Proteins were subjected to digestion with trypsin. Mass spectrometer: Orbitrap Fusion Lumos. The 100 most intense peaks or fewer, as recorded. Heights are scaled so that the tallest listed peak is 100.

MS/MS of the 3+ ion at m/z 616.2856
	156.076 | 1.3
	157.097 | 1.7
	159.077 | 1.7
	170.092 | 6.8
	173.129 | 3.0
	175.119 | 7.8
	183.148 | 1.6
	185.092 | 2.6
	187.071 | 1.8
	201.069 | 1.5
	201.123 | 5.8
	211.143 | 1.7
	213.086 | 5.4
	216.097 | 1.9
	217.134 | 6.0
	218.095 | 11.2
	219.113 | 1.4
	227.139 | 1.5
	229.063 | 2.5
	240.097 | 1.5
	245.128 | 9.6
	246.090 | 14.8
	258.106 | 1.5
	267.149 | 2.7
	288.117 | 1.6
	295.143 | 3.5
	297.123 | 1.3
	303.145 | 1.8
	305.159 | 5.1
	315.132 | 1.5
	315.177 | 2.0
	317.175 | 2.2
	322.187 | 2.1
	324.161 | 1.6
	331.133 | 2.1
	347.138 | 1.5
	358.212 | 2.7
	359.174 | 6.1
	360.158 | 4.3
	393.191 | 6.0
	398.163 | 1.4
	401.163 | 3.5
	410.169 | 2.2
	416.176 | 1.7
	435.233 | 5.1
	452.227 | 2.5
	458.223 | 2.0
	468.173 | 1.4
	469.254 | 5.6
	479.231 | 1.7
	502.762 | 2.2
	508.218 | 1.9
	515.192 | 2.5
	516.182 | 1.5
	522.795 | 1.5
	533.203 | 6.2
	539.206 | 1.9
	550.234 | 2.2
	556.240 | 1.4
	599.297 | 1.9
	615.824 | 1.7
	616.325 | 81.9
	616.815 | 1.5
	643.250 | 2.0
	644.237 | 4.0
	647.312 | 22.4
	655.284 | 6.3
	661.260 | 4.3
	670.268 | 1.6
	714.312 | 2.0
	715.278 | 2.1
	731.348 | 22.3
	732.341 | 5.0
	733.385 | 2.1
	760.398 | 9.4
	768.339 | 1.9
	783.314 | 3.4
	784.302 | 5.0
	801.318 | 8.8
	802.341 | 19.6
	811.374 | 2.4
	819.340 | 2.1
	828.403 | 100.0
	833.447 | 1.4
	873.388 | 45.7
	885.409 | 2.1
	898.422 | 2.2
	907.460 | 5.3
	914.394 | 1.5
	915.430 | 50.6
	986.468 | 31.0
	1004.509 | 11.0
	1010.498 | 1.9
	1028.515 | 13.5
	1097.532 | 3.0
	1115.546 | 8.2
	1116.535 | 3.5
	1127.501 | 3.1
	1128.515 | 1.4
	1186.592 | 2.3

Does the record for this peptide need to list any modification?
No reportable modification.

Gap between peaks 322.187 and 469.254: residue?
The interval measures 147.067 and matches phenylalanine (F), residue mass 147.068.

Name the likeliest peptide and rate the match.
MNTGEQASLSPDFFFR (confidence 99%)

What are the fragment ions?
{"157.097": "int(SP-CO)", "159.077": "int(TG)", "173.129": "int(SL-CO)", "175.119": "y1", "185.092": "int(SP)", "187.071": "int(GE)", "201.123": "int(SL)", "213.086": "int(PD)", "216.097": "int(NT)", "218.095": "a2", "229.063": "b2-NH3", "240.097": "int(EQ-H2O)", "246.090": "b2", "258.106": "int(EQ)", "267.149": "int(FF-CO)", "288.117": "int(TGE)", "295.143": "int(FF)", "305.159": "y2-NH3", "315.132": "int(GEQ)", "322.187": "y2", "347.138": "b3", "360.158": "int(PDF)", "410.169": "int(DFF)", "416.176": "int(TGEQ)", "452.227": "y3-NH3", "458.223": "y7++", "469.254": "y3", "515.192": "b5-H2O", "516.182": "b5-NH3", "533.203": "b5", "599.297": "y4-NH3", "643.250": "b6-H2O", "644.237": "b6-NH3", "661.260": "b6", "714.312": "y5-NH3", "715.278": "b7-NH3", "731.348": "y5", "801.318": "b8-H2O", "811.374": "y6-NH3", "819.340": "b8", "828.403": "y6", "898.422": "y7-NH3", "914.394": "b9-H2O", "915.430": "y7", "1010.498": "y8-H2O", "1028.515": "y8", "1097.532": "y9-H2O", "1115.546": "y9", "1186.592": "y10"}
Likely interfering peptide: NMIAFFDMSR (2+), giving b3 359.174, y3 393.191, y4 508.218, y5 655.284, y7 873.388